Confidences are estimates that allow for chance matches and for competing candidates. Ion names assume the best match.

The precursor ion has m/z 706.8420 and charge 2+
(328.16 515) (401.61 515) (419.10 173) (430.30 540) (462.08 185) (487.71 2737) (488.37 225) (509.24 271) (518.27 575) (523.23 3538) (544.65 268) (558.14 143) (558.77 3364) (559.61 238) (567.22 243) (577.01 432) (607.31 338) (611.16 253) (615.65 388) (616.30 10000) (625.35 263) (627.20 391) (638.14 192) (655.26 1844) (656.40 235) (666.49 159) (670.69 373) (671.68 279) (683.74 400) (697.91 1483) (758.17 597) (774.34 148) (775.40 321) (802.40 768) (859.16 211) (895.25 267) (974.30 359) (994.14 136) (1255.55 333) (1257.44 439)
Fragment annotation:
m/z 611.16: y6
m/z 758.17: y7 +F
m/z 895.25: y8 +H
m/z 419.10: b1 +[+304.2071]-N
m/z 518.27: b2 +V
m/z 655.26: b3 +H
m/z 802.40: b4 +F
m/z 974.30: b6 +GD
m/z 487.71: b6++
m/z 523.23: b7++ +A
m/z 558.77: b8++ +A
m/z 616.30: b9++ +D
m/z 627.20: a3
m/z 774.34: a4
m/z 697.91: precursor-H2O++
m/z 656.40: b3 13C
First choice: [+304.2071]-NVHFGDAADY 99%
Protein: Titin (TTN, Q8WZ42) | Location: 3029-3038 | Protein's organism: Homo sapiens | Observed mass: 1411.669 Da | Termini: one end was not made by the enzyme | Residues whose order the peaks leave open: G5-D6

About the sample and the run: The material is from Homo sapiens. Digestion was done with trypsin. MS instrument: Orbitrap Fusion Lumos | fragmentation: CID. Fragment masses are of low resolution, good to about 0.5 m/z.